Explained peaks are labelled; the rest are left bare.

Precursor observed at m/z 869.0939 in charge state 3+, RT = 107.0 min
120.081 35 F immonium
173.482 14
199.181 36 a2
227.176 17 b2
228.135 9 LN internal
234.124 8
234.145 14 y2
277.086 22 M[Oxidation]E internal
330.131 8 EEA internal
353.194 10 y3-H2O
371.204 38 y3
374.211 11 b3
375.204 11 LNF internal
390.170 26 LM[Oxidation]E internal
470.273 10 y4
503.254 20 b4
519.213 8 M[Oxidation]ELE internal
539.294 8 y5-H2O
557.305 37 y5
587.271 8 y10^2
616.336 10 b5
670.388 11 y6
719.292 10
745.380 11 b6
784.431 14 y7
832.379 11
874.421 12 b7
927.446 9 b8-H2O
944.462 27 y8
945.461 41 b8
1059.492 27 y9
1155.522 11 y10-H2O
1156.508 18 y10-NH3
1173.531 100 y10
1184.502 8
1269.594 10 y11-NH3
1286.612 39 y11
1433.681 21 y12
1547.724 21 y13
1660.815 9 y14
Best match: LLM[Oxidation]ELEEALNFINDC[Carbamidomethyl]NISVHSK (0.99)
Monoisotopic mass: 2604.2564 Da | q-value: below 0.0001 | Protein: Endoribonuclease Dicer (DICER1, Q9UPY3) | Protein positions: 270-291 | Organism: Homo sapiens | Neutral mass: 2604.260 Da

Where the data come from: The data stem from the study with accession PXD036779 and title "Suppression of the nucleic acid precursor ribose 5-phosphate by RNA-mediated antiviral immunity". Sample from Homo sapiens. enzyme=trypsin. The mass spectrometer was Orbitrap Fusion.